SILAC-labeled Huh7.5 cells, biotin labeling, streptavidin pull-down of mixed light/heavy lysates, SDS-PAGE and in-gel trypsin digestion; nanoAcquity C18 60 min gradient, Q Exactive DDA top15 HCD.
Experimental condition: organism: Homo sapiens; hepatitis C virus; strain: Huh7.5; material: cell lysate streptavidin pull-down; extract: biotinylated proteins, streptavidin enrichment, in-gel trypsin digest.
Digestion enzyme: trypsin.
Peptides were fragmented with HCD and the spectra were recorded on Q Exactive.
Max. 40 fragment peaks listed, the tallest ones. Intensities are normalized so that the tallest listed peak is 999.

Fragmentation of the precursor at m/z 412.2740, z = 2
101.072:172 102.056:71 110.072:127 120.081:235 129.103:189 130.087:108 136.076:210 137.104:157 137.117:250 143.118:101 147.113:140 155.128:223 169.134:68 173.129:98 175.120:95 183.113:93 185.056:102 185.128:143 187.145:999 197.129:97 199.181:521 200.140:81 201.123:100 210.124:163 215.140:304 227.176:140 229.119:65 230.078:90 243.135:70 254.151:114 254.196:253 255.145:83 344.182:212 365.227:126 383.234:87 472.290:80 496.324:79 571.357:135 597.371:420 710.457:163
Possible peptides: {"ILTIEVK(+8.01)": "99%"}
Chemical formula: C32[13C]6H70N6[15N]2O11
Calculated monoisotopic mass: 822.5306 Da
Explained intensity: 37%
From protein: DnaJ homolog subfamily B member 1 (DNAJB1, P25685)
Protein positions: 203-209
Measured neutral mass: 822.533 Da
Peak assignments:
101.072 172 ?
102.056 71 immonium E
110.072 127 ?
120.081 235 ?
129.103 189 ?
130.087 108 ?
136.076 210 ?
137.104 157 ?
137.117 250 y1-H2O
143.118 101 ?
147.113 140 ?
155.128 223 y1
169.134 68 ?
173.129 98 ?
175.120 95 ?
183.113 93 ?
185.056 102 ?
185.128 143 ?
187.145 999 ?
197.129 97 ?
199.181 521 a2
200.140 81 ?
201.123 100 ?
210.124 163 ?
215.140 304 ?
227.176 140 b2
229.119 65 ?
230.078 90 ?
243.135 70 ?
254.151 114 ?
254.196 253 y2
255.145 83 ?
344.182 212 internal-TIE
365.227 126 y3-H2O
383.234 87 y3
472.290 80 ?
496.324 79 y4
571.357 135 ?
597.371 420 y5
710.457 163 y6